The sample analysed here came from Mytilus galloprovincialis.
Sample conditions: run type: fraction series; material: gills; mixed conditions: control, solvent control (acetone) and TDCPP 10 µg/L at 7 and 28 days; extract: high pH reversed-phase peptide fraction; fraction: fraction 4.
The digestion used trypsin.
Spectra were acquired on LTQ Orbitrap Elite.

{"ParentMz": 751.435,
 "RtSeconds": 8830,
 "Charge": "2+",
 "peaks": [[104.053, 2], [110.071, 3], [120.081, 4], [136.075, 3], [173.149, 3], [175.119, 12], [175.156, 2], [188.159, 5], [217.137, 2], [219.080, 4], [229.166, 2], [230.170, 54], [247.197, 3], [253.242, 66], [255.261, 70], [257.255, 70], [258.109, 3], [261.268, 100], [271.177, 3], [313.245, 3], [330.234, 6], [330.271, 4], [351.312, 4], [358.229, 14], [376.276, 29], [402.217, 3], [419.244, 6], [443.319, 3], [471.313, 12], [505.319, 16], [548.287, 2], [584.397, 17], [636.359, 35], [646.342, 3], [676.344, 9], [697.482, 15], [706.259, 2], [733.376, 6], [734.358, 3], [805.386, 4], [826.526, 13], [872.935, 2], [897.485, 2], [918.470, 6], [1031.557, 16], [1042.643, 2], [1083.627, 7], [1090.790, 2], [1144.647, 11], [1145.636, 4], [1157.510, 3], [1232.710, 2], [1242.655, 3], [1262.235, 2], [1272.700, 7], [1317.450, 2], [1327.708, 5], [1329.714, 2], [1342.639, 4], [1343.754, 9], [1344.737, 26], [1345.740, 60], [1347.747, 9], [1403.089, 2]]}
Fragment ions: 175.119 y1, 419.244 y3, 548.287 y4, 676.344 y5, 805.386 y6, 918.470 y7, 1031.557 y8, 1144.647 y9, 358.229 b1, 471.313 b2, 584.397 b3, 697.482 b4, 826.526 b5, 1083.627 b7, 271.177 y2-NH3, 402.217 y3-NH3, 330.234 a1, 443.319 a2, 104.053 immonium M, 230.170 intact tag
Putative peptide: (tmt)-QLLLEQEMLR (prob. 99%)
Molecular formula: C63[13C]4H117N16[15N]O19S
Theoretical neutral mass: 1500.8537 Da
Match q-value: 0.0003
Order not shown by the fragments: M8-L9